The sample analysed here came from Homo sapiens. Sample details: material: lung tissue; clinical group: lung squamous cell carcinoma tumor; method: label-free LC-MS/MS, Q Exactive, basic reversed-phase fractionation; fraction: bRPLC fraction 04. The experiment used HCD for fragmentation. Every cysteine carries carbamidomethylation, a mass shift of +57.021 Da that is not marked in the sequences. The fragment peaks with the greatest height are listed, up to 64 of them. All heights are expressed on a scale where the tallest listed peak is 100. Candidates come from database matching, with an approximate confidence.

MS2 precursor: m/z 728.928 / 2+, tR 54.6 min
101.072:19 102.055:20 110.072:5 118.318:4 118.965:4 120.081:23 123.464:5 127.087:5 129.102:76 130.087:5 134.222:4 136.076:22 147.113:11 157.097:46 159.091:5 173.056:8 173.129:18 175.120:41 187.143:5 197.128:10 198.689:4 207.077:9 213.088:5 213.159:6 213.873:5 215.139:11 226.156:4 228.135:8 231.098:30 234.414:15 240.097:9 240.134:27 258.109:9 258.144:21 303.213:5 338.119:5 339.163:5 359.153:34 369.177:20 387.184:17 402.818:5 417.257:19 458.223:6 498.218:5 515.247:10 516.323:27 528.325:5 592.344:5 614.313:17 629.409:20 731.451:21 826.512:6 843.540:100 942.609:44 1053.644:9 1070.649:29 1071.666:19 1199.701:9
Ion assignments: 175.120 y1 +R | 303.213 y2 +K | 417.257 y3 +N | 516.323 y4 +V | 629.409 y5 +L | 843.540 y7 +LT | 942.609 y8 +V | 1070.649 y9 +Q | 1199.701 y10 +E | 157.097 b1 +(+43.01)-I | 258.144 b2 +T | 387.184 b3 +E | 515.247 b4 +Q | 614.313 b5 +V | 826.512 y7-NH3 | 1053.644 y9-NH3 | 240.134 b2-H2O | 369.177 b3-H2O | 498.218 b4-NH3 | 129.102 a1 | 187.143 internal-LT-CO | 197.128 internal-LT-H2O | 213.088 internal-TE-H2O | 213.159 internal-VL | 215.139 internal-LT | 228.135 internal-QV | 231.098 internal-TE | 240.097 internal-EQ-H2O | 258.109 internal-EQ | 359.153 internal-TEQ | 458.223 internal-TEQV | 101.072 Q immonium | 102.055 E immonium
Possible identities:
* (+43.01)-ITEQVLTLVNKR (secure)
Monoisotopic mass: 1455.8409 Da | Backbone bonds with an ion: 10 of 11 | Organism: Homo sapiens | Order not shown by the fragments: L6-T7